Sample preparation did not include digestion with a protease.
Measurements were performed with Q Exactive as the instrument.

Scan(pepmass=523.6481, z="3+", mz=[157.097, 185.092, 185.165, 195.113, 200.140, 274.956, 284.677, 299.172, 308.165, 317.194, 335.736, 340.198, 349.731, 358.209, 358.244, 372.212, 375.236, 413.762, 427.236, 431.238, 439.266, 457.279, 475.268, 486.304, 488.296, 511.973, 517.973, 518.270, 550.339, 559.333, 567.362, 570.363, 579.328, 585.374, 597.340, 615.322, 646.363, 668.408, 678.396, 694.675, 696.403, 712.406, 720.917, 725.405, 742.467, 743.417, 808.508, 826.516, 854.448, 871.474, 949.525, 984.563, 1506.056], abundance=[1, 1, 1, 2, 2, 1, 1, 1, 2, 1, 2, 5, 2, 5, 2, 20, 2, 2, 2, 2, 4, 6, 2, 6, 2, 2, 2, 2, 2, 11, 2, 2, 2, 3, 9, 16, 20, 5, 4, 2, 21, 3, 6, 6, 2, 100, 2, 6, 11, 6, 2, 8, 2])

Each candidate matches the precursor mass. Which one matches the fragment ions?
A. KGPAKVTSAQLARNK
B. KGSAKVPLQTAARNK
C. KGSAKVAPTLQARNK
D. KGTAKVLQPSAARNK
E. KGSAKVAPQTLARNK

It's D: KGTAKVLQPSAARNK. Count the b and y ions that match: 2 for A, 4 for B, 2 for C, 14 for D and 2 for E.

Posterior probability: 99%
Explained peaks: 488.296 -> y4, 559.333 -> y5 +A, 646.363 -> y6 +S, 743.417 -> y7 +P, 372.212 -> y7²⁺, 871.474 -> y8 +Q, 984.563 -> y9 +L, 720.917 -> y14²⁺, 358.209 -> b4, 486.304 -> b5 +K, 585.374 -> b6 +V, 349.731 -> b7²⁺ +L, 826.516 -> b8 +Q, 413.762 -> b8²⁺, 725.405 -> y7-H2O, 854.448 -> y8-NH3, 427.236 -> y8-H2O²⁺, 712.406 -> y14-NH3²⁺, 340.198 -> b4-H2O, 567.362 -> b6-H2O, 284.677 -> b6-NH3²⁺, 808.508 -> b8-H2O, 517.973 -> precursor-NH3³⁺, 157.097 -> PS-CO internal, 185.092 -> PS internal, 200.140 -> AK internal